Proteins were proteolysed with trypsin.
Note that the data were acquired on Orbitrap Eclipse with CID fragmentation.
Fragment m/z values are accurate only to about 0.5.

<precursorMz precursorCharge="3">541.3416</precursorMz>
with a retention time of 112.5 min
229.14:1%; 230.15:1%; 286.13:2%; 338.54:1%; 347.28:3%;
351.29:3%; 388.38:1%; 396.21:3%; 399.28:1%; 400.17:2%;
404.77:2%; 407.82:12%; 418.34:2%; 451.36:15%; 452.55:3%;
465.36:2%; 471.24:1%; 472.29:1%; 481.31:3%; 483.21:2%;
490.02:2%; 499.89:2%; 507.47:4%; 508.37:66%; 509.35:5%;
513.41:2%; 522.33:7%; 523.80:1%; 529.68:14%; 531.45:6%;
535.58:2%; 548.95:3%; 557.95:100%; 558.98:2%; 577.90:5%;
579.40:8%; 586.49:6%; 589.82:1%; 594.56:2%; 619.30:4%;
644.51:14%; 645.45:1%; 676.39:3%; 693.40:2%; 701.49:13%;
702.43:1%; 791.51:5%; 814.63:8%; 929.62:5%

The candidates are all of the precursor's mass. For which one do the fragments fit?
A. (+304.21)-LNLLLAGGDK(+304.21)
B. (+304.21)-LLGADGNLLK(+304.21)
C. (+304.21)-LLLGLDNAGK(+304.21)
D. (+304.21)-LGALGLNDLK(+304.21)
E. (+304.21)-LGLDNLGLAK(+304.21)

Chosen: C ((+304.21)-LLLGLDNAGK(+304.21)).

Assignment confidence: fairly confident
Ion assignments:
- b8^2, 557.95
- y2, 508.37
- y1, 451.36
- b3, 644.51
- b4, 701.49
- b5^2, 407.82
- y3, 579.40
- b5, 814.63
- b7^2, 522.33
- b9^2, 586.49
- b2, 531.45
- y2 iso1, 509.35
- b6, 929.62
- y4^2, 347.28
- y4-17, 676.39
- y1 iso1, 452.55
- b8-18^2, 548.95
- b6^2, 465.36
- y7^2, 490.02
- b4 iso1, 702.43
- b3 iso1, 645.45